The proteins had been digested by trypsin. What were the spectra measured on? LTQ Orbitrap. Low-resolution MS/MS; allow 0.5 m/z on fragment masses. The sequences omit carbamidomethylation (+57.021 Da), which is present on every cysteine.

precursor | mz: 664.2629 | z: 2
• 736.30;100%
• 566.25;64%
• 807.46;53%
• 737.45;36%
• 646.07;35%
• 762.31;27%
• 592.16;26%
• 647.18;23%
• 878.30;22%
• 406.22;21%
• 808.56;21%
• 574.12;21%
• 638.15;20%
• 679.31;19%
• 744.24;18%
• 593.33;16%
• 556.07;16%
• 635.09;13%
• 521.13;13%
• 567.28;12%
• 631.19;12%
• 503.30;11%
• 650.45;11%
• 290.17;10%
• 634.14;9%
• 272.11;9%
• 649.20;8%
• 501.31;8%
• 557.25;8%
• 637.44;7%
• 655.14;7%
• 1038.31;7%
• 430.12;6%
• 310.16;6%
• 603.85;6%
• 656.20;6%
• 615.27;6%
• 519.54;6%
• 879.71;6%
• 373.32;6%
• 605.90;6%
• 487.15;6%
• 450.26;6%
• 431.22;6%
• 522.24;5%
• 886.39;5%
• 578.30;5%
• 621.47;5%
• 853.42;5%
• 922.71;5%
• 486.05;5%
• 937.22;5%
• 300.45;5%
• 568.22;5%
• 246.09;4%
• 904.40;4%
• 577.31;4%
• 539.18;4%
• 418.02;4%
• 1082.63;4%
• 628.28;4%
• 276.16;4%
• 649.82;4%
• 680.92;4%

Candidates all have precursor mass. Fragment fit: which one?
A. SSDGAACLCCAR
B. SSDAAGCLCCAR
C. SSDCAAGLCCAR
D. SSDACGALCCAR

Candidate C. Matching the b and y ions to the spectrum gives 13 for A, 12 for B, 18 for C and 15 for D.

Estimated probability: 99%
What each peak is:
- y2, 246.09
- b3-18, 272.11
- b3, 290.17
- y3, 406.22
- b4, 450.26
- b5-18, 503.30
- b5, 521.13
- b5 13C, 522.24
- y4, 566.25
- y4 13C, 567.28
- b6-18, 574.12
- b6, 592.16
- b7-18, 631.19
- b7, 649.20
- y5, 679.31
- y6, 736.30
- y6 13C, 737.45
- b8-18, 744.24
- b8, 762.31
- y7, 807.46
- y7 13C, 808.56
- y8, 878.30
- b9-18, 904.40